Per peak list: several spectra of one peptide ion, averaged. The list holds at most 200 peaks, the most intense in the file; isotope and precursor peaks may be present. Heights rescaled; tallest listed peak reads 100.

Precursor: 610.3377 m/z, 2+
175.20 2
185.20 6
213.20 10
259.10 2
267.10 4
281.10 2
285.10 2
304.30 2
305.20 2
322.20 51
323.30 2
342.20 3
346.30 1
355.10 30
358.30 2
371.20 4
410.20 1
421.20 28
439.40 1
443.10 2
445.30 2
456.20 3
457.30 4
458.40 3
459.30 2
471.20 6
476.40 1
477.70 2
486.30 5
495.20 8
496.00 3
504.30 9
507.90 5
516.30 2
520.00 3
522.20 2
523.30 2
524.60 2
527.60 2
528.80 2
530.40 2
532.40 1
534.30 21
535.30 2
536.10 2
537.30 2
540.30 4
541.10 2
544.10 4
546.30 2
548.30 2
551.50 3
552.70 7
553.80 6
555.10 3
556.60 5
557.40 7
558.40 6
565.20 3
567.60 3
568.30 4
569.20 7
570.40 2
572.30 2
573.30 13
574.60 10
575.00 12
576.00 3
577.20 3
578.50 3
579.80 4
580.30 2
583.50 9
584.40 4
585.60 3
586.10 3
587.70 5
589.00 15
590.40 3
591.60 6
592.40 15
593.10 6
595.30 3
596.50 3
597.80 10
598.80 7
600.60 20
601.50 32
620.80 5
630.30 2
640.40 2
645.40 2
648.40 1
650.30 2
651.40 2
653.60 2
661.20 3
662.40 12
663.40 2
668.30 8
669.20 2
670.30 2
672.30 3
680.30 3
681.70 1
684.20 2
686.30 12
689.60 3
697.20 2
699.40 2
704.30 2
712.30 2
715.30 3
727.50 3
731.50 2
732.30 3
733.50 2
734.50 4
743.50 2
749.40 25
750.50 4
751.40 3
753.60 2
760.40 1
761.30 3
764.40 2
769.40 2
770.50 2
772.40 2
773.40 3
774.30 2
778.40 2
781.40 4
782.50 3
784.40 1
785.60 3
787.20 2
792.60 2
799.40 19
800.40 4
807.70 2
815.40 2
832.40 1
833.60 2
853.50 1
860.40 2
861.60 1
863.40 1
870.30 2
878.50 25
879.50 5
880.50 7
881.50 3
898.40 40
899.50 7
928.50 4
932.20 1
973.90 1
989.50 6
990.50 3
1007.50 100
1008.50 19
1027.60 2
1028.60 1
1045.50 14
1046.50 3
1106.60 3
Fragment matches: 322.20 -> y(2) +FR; 421.20 -> y(3) +V; 534.30 -> y(4) +L; 662.40 -> y(5) +Q; 749.40 -> y(6) +S; 878.50 -> y(7) +E; 1007.50 -> y(8) +E; 504.30 -> y(8)^2+; 1106.60 -> y(9) +V; 213.20 -> b(2) +IV; 342.20 -> b(3) +E; 471.20 -> b(4) +E; 686.30 -> b(6) +SQ; 799.40 -> b(7) +L; 898.40 -> b(8) +V; 1045.50 -> b(9) +F; 516.30 -> y(4)-18; 989.50 -> y(8)-18; 495.20 -> y(8)-18^2+; 540.30 -> b(5)-18; 668.30 -> b(6)-18; 781.40 -> b(7)-18; 880.50 -> b(8)-18; 1027.60 -> b(9)-18; 185.20 -> a(2); 601.50 -> prec-18^2+; 535.30 -> y(4) 13C; 663.40 -> y(5) 13C; 750.50 -> y(6) 13C; 782.50 -> b(7)-18 13C; 800.40 -> b(7) 13C; 879.50 -> y(7) 13C; 899.50 -> b(8) 13C; 1008.50 -> y(8) 13C; 1046.50 -> b(9) 13C
Plausible peptides:
#1 IVEESQLVFR - near certain
Elemental formula: C55H90N14O17; Theoretical neutral mass: 1218.6608 Da; From protein: Uncharacterized WD repeat-containing protein C2E1P5.05 (SPAC2E1P5.05, Q9P7C0); Taxon: Schizosaccharomyces pombe

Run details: Taxon: Schizosaccharomyces pombe. Fragmentation: CID. Fragment masses are of low resolution, good to about 0.5 m/z.